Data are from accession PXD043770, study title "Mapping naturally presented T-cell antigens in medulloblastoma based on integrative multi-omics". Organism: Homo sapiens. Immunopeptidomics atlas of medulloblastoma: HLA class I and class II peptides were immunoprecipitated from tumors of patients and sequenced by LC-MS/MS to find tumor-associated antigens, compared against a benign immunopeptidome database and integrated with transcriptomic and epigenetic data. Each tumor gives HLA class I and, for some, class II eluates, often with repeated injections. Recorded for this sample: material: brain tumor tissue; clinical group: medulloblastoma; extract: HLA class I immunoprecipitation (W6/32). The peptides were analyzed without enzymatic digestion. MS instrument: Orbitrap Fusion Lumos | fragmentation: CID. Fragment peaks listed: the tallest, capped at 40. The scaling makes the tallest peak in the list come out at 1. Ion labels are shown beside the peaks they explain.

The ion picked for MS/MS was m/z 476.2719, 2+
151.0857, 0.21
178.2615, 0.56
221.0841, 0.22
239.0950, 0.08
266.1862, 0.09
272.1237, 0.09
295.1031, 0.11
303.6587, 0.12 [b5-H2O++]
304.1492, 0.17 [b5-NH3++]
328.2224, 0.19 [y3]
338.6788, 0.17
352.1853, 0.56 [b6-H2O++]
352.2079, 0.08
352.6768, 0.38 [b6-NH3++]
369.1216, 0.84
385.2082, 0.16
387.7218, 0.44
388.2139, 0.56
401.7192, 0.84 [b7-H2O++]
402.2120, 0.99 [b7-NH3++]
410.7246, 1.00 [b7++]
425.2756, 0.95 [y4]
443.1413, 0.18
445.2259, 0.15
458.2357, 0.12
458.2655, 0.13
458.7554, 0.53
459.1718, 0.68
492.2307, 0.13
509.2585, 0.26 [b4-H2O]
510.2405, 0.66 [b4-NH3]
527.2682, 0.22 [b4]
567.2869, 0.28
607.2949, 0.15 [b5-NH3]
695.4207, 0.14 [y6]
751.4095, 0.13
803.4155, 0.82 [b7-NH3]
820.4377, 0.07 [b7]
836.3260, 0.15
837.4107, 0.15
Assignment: QQRNPPVI
Posterior probability: 95%
Mass error: -0.5 ppm | Matched intensity: 55% | Bond coverage: 4 of 7 | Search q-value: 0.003 | From protein: Terminal uridylyltransferase 7 (TUT7, Q5VYS8) | Residues: 1182-1189 | Species: Homo sapiens | Order taken from the database: R3-N4, P6-V7